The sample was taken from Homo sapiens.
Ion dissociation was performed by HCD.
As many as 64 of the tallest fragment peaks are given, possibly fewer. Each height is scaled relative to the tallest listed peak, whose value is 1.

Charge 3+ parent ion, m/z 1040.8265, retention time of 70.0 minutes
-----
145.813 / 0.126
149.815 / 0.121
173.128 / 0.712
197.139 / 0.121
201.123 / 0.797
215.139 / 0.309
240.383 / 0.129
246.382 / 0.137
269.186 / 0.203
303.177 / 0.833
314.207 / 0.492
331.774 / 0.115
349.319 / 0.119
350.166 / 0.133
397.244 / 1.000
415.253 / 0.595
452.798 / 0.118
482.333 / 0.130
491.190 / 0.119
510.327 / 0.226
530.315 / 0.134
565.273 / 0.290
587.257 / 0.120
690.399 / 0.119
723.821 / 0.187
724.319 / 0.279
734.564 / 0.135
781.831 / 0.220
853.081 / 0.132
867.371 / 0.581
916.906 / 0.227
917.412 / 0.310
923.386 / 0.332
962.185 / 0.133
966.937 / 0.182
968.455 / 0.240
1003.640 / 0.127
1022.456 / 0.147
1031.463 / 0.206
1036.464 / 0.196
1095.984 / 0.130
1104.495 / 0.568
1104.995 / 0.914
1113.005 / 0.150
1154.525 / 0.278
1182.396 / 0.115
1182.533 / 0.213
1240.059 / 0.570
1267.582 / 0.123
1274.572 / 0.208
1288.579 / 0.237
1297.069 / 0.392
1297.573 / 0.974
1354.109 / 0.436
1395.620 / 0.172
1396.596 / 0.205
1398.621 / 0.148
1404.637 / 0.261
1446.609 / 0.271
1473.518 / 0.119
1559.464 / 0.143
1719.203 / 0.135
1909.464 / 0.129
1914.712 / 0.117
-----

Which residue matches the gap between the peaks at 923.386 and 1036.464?
A difference of 113.078 is observed; it matches leucine or isoleucine (L/I), residue mass 113.084.

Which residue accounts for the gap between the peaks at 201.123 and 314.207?
Gap of 113.084 observed, consistent with residue mass 113.084 for leucine or isoleucine (L/I).

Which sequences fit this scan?
SLLTIDNGVFEVVATN[+0.9840]GDTHLGGEDFDQR, secure

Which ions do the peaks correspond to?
{"a2": 173.128, "b2": 201.123, "int(LT)": 215.139, "y2": 303.177, "b3": 314.207, "b4-H2O": 397.244, "b4": 415.253, "b5-H2O": 510.327, "y4": 565.273, "y10^2": 587.257, "y13^2": 723.821, "y13^2 13C": 724.319, "y16^2": 867.371, "y17^2": 916.906, "y17^2 13C": 917.412, "y8": 923.386, "y19-NH3^2": 1022.456, "y9": 1036.464, "y20-NH3^2": 1095.984, "y20^2": 1104.495, "y20^2 13C": 1104.995, "y22^2": 1182.533, "y11": 1274.572, "y24-NH3^2": 1288.579, "y24^2": 1297.069, "y24^2 13C": 1297.573, "y26-NH3^2": 1395.620, "y13": 1446.609}